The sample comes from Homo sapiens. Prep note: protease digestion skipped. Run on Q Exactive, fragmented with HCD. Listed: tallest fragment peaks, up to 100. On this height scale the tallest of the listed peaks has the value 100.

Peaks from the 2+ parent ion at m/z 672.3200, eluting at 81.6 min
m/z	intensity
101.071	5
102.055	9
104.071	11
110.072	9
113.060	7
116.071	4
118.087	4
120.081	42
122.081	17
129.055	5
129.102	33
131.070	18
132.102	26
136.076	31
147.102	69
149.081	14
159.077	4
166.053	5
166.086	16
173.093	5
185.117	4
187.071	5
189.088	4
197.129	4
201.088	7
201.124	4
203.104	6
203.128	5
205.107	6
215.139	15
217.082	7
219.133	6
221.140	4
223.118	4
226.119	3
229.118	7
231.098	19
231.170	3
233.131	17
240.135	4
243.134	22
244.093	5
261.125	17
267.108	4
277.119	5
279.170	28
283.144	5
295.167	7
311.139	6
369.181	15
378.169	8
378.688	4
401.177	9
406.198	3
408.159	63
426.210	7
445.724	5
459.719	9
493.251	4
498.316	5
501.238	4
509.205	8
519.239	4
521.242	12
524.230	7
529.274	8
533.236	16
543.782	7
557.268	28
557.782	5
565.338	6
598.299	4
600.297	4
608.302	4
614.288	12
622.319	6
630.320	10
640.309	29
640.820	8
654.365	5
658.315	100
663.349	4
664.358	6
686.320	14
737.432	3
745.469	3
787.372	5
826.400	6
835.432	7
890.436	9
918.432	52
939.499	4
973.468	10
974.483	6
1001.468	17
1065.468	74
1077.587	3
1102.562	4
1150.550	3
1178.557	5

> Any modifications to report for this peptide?
Yes, list oxidation on M9.

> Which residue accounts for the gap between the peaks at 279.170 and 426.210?
Here the gap is 147.040, a match for methionine (M) with oxidation with its residue mass of 147.035.

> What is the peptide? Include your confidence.
REDGVTPYM[Oxidation]IF [firm, 99%]

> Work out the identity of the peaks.
imm. E at 102.055 | imm. F at 120.081 | imm. Y at 136.076 | y1 at 166.086 | y2 at 279.170 | b7-H2O(2+) at 369.181 | b3 at 401.177 | int. PYM[Oxidation] at 408.159 | y3 at 426.210 | b8(2+) at 459.719 | int. TPYM[Oxidation] at 509.205 | int. PYM[Oxidation]I at 521.242 | b9-H2O(2+) at 524.230 | a5 at 529.274 | b9(2+) at 533.236 | b5 at 557.268 | y5-CH4SO at 622.319 | a6 at 630.320 | b6-H2O at 640.309 | b6 at 658.315 | y5 at 686.320 | y6 at 787.372 | a8 at 890.436 | b8 at 918.432 | b9-CH4SO at 1001.468 | b9 at 1065.468 | a10 at 1150.550 | b10 at 1178.557

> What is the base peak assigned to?
Peak m/z 658.315 -> b6: the first 6 residues (REDGVT), charge 1+.